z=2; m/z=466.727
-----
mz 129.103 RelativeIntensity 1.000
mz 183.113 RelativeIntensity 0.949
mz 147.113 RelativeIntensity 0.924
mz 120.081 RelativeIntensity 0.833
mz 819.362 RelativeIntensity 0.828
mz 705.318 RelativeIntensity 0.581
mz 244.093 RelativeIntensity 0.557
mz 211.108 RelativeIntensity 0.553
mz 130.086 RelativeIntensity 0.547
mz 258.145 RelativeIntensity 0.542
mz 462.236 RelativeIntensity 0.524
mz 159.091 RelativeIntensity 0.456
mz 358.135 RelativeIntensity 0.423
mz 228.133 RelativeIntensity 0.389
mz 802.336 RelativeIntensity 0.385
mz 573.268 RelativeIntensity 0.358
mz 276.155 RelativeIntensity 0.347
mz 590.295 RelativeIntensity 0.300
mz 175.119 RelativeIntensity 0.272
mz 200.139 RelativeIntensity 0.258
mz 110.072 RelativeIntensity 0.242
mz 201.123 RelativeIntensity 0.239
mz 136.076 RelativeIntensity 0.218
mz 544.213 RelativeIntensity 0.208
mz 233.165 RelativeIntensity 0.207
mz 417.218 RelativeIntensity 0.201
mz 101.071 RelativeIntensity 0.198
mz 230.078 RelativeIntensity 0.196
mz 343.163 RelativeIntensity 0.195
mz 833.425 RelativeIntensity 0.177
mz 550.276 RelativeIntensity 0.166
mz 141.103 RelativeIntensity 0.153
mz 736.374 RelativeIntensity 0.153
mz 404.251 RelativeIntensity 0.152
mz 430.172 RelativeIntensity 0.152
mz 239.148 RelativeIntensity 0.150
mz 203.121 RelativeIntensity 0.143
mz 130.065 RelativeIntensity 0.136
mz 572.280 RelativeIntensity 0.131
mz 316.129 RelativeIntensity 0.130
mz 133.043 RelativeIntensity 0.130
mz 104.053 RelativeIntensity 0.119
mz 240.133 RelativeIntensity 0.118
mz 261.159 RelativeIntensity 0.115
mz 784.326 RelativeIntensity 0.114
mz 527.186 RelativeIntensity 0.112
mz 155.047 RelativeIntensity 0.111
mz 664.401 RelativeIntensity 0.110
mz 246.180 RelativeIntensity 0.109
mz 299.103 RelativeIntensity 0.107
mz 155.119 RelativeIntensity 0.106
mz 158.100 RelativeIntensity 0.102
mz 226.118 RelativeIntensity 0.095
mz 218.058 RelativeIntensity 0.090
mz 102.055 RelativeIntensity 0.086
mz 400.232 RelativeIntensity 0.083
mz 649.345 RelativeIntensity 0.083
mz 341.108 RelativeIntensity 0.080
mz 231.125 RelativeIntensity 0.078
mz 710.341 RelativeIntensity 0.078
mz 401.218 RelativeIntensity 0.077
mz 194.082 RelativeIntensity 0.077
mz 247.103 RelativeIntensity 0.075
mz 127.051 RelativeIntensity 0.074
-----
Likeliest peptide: LNDQWEK, 0.99
Formula: C41H61N11O14
Theoretical neutral mass: 931.4399 Da
Explained intensity: 61%
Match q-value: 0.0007
Annotation:
147.113,y1
276.155,y2
462.236,y3
590.295,y4
705.318,y5
819.362,y6
228.133,b2
343.163,b3
129.103,y1-H2O
130.086,y1-NH3
258.145,y2-H2O
572.280,y4-H2O
573.268,y4-NH3
802.336,y6-NH3
211.108,b2-NH3
200.139,a2
230.078,int ND
244.093,int DQ
316.129,int WE
358.135,int NDQ
430.172,int DQW
544.213,int NDQW
101.071,Imm-Q
102.055,Imm-E
159.091,Imm-W

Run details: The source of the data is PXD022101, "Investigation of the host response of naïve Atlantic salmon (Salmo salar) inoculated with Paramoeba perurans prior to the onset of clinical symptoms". This sample is of Salmo salar origin. Protein digestion was performed with trypsin. The measurements used Q Exactive as the mass spectrometer and HCD for fragmentation.